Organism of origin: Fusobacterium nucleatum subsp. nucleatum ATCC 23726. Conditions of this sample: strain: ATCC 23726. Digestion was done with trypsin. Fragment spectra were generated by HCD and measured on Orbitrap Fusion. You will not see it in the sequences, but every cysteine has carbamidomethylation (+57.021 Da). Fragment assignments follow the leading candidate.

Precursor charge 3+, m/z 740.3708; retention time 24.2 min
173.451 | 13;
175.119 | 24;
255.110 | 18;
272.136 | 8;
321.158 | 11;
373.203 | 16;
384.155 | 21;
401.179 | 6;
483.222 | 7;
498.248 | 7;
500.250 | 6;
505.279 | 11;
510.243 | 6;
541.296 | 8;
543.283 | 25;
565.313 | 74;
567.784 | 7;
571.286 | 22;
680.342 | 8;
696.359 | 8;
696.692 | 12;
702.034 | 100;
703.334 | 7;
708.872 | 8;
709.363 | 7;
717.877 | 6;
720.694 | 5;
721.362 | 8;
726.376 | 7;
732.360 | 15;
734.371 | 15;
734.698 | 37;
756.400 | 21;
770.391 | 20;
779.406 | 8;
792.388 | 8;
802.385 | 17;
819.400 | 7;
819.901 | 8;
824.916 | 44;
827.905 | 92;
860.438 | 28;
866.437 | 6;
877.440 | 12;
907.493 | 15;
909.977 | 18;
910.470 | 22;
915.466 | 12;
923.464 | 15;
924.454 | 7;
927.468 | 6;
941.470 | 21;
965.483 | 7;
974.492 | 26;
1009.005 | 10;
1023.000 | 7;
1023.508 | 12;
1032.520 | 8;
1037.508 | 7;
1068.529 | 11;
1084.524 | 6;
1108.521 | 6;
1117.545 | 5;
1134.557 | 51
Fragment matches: {"y1 +R": 175.119, "y4 +VQY": 565.313, "y5 +D": 680.342, "y6 +V": 779.406, "y7 +S": 866.437, "y8 +G": 923.464, "y9 +N": 1037.508, "y10 +P": 1134.557, "y10^2": 567.784, "y14^2": 824.916, "y15^2 +A": 860.438, "y16^2 +V": 909.977, "y17^2 +E": 974.492, "y18^3 +R": 702.034, "b2 +DR": 272.136, "b3 +E": 401.179, "b4 +V": 500.250, "b5 +A": 571.286, "b9^2": 543.283, "b14^2": 770.391, "b15^2 +D": 827.905, "b16^2 +V": 877.440, "b17^2 +Q": 941.470, "b18^2 +Y": 1023.000, "y2-17": 321.158, "y12-17^2": 732.360, "y17-18^2": 965.483, "b2-17": 255.110, "b3-17": 384.155, "b4-17": 483.222, "b7-18": 721.362, "b9-17": 1068.529, "b15-17^2": 819.400, "precursor-18^3": 734.371, "precursor-17^3": 734.698, "internal PAW[+3.9949]RPN": 726.376, "b15-17^2 13C": 819.901, "b18^2 13C": 1023.508}
Call: DREVAPAW[+3.9949]RPNGSVDVQYR (85%)
Modified residues: oxidation to kynurenine on W8 | Elemental formula: C95H147N31O31 | Calculated mass: 2218.0879 Da | Bond coverage: 15 of 18 | Source protein: Major outer membrane protein (HMPREF0397_1003, D5RCR8) | Position in protein: 47-65 | Precursor neutral mass: 2218.091 Da | Order not shown by the fragments: P6-R9